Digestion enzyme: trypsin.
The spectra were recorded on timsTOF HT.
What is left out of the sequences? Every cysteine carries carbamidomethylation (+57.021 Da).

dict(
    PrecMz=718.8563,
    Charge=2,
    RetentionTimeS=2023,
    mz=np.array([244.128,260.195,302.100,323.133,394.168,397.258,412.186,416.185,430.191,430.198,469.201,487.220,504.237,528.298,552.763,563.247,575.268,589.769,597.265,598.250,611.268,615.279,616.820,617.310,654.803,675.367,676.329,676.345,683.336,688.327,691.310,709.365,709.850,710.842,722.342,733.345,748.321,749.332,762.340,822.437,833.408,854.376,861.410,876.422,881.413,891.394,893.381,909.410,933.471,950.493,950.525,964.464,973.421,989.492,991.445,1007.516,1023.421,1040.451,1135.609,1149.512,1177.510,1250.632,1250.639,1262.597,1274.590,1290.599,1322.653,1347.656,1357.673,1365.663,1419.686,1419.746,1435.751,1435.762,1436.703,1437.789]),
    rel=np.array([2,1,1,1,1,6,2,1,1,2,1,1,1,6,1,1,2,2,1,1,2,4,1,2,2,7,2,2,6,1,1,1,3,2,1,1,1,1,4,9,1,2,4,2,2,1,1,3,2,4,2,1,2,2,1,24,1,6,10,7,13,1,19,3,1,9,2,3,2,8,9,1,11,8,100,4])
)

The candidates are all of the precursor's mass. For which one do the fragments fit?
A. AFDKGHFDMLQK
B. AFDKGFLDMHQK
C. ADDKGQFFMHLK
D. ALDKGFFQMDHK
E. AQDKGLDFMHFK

C = ADDKGQFFMHLK.

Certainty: 99%
Marked peaks: 244.128 = int DK, 260.195 = y2, 302.100 = b3, 397.258 = y3, 412.186 = b4-H2O, 430.191 = b4, 469.201 = b5-H2O, 487.220 = b5, 528.298 = y4, 563.247 = int FFMH, 597.265 = b6-H2O, 598.250 = b6-NH3, 615.279 = b6, 616.820 = y10-H2O^2+, 617.310 = y10-NH3^2+, 675.367 = y5, 683.336 = y11^2+, 709.850 = parent-H2O^2+, 762.340 = b7, 822.437 = y6, 881.413 = a8, 891.394 = b8-H2O, 909.410 = b8, 933.471 = y7-NH3, 950.493 = y7, 1007.516 = y8, 1023.421 = b9-NH3, 1040.451 = b9, 1135.609 = y9, 1149.512 = a10, 1177.510 = b10, 1250.632 = y10, 1262.597 = a11, 1290.599 = b11, 1347.656 = y11-H2O, 1365.663 = y11, 1436.703 = parent